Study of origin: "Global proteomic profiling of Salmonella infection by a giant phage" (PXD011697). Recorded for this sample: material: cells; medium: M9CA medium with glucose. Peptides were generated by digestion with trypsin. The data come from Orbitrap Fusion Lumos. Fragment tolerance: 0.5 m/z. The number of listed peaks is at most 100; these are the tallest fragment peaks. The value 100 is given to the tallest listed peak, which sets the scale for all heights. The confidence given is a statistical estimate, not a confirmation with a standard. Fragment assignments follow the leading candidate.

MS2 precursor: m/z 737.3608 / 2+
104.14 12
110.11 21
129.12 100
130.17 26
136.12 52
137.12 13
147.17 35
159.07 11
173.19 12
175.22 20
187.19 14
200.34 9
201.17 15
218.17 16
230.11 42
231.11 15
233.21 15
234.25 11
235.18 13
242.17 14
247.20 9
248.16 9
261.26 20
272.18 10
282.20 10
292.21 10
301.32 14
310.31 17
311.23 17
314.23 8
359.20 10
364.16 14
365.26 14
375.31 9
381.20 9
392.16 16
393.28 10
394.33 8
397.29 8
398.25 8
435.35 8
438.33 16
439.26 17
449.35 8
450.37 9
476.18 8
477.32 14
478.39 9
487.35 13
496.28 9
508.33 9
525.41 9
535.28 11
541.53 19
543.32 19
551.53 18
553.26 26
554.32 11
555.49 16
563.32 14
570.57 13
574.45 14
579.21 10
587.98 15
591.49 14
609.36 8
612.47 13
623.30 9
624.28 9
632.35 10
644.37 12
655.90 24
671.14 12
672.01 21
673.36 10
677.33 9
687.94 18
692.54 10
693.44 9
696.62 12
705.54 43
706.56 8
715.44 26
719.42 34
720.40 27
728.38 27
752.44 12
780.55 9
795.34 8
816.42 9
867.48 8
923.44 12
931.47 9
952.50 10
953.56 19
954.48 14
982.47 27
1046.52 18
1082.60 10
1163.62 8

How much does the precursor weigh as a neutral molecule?
By the relation M = (m/z − 1.00728) × 2, M is 1472.707 Da.

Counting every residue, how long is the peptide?
Length: 12 residues.

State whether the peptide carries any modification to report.
Yes. Reportable: oxidation on M10.

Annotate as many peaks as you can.
147.17	y1
218.17	y2
365.26	y3
816.42	y6
931.47	y7
1046.52	y8
587.98	y9(2+)
187.19	b2
543.32	b5
795.34	b7
923.44	b8
129.12	y1-H2O
201.17	y2-NH3
282.20	b3-H2O
525.41	b5-H2O
272.18	a3
728.38	parent-H2O(2+)
110.11	H immonium

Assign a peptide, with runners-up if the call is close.
VSLKDDHQWM(+15.99)AK
Chance of being right: 0.99

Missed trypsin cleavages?
Missed sites: 1, after K4.

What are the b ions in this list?
b2, b5, b7 and b8.